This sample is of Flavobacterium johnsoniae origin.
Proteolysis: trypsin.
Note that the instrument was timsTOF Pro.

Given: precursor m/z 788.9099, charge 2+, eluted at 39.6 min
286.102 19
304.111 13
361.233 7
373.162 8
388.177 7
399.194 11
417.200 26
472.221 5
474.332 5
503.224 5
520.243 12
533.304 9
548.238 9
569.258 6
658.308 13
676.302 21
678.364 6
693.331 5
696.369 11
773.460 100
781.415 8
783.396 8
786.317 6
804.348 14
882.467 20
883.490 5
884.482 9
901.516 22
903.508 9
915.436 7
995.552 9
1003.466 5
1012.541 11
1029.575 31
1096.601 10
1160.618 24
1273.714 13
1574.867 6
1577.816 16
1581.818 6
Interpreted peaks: 286.10 [b3-18] | 304.11 [b3] | 399.19 [b4-18] | 417.20 [b4] | 474.33 [y4] | 520.24 [a5] | 548.24 [b5] | 676.30 [b6] | 773.46 [y7] | 804.35 [b7] | 883.49 [y8-18] | 884.48 [y8-17] | 901.52 [y8] | 1012.54 [y9-17] | 1029.58 [y9] | 1160.62 [y10] | 1273.71 [y11]
Match: SSELMQQPAMITLK
Est. probability: 0.90
Chemical formula: C67H117N17O22S2; Calculated mass: 1575.8001 Da; Precursor error: +3.3 ppm; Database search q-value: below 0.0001